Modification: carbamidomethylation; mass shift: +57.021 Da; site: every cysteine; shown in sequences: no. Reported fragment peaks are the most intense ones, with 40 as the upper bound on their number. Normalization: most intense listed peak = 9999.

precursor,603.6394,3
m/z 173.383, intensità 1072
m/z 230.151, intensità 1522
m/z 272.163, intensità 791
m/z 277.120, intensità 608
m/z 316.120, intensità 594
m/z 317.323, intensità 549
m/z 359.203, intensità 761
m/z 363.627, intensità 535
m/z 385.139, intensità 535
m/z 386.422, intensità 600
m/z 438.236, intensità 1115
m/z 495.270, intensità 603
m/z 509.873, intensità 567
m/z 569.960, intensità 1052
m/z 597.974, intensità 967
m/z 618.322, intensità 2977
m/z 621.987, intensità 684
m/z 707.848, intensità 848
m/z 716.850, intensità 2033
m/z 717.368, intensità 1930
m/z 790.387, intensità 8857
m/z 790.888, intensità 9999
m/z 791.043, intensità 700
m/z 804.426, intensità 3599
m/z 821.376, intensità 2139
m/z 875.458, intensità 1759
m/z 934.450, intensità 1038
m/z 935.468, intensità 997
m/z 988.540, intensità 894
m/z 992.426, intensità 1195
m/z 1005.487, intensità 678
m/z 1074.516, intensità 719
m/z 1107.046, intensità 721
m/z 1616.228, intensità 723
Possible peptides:
- TKFEQ(deam)GELASVDAERK, probability 85%
Elemental formula: C77H125N21O29; Calculated mass: 1807.8952 Da; Explained intensity: 78%; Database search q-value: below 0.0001; Source protein: NADH:ubiquinone reductase (non-electrogenic) (FEAC_06080, A0A0D8FW41); Residues: 90-105; Organism: Ferrimicrobium acidiphilum; Neutral mass: 1807.896 Da
Peak labels: b2 (230.151); int. LAS (272.163); int. FE (277.120); y6 2+ (359.203); y8 2+ (438.236); y15 3+ (569.960); p-NH3 3+ (597.974); y5 (618.322); y13-H2O 2+ (707.848); y13 2+ (716.850); y14 2+ (790.387); y14 2+ M+1 (790.888); y7 (804.426); b7 (821.376); y8 (875.458); b8 (934.450); y9 (988.540); b9 (1005.487); b10-H2O (1074.516)

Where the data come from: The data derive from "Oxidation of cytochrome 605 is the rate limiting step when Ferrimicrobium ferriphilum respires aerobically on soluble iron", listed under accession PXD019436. The sample was taken from Ferrimicrobium acidiphilum DSM 19497. The sample: strain: DSM 19497; material: cells. Proteins were cut into peptides with trypsin. Instrument: Orbitrap Fusion; fragmentation: HCD.